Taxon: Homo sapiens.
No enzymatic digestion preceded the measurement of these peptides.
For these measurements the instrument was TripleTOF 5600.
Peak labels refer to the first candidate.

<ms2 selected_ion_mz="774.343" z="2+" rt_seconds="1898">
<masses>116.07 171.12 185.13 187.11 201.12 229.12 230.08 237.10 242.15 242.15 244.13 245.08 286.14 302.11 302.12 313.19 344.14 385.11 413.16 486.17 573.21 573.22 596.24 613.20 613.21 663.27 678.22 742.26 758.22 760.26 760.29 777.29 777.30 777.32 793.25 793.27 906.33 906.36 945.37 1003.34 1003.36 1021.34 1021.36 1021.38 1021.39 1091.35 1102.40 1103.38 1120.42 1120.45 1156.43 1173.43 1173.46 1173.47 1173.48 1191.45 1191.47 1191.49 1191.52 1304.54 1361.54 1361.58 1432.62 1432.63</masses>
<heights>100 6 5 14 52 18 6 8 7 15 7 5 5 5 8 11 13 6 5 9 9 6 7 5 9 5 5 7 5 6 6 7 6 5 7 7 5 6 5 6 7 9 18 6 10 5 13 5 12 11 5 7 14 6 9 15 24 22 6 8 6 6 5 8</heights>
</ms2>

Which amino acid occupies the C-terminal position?
The residue is proline (P).

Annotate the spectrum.
187.11,y_2 +AP
244.13,y_3 +G
1432.63,y_14
229.12,b_2 +DI
344.14,b_3 +D
573.21,b_5 +ND
777.30,b_7 +GF
906.36,b_8 +E
1021.38,b_9 +D
1120.45,b_10 +V
1191.49,b_11 +A
1361.58,b_13 +IG
1432.62,b_14 +A
613.21,b_6-NH3
760.29,b_7-NH3
1003.36,b_9-H2O
1173.47,b_11-H2O
201.12,a_2
286.14,internal DVA
313.19,internal AIGA

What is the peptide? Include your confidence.
1. DIDNDGFEDVAIGAP: near certain, 99%

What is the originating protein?
Integrin alpha-4 (ITGA4, P13612), residues 377 to 391.

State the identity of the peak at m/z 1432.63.
The signal at m/z 1432.63 corresponds to y_14, namely the last 14 residues (IDNDGFEDVAIGAP), charge 1+.